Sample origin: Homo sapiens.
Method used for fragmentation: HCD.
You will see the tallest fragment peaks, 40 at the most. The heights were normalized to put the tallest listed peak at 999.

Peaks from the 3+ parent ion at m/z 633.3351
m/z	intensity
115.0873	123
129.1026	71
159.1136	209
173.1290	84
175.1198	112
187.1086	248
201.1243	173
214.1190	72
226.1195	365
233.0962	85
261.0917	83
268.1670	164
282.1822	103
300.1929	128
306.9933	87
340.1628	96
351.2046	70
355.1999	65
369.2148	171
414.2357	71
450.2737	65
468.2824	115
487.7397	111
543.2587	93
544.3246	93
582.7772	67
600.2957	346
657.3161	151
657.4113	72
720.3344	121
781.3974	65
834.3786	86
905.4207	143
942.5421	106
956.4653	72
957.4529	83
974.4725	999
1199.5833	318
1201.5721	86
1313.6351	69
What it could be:
1. VSVSLVNPQPSNGHFSTK (tentative, 60%)
Peak assignments:
y1-18: 129.10
a2: 159.11
internal SL-28: 173.13
b2: 187.11
internal SL: 201.12
internal VN: 214.12
internal PQ: 226.12
b3-18: 268.17
internal VSL-18: 282.18
internal VSL: 300.19
internal NPQ: 340.16
b4-18: 355.20
internal SLVN: 414.24
b5-18: 468.28
y9^2: 487.74
y10-17^2: 543.26
y11^2: 600.30
y12^2: 657.32
y9-18: 956.47
y9-17: 957.45
y9: 974.47
y11: 1199.58
y12: 1313.64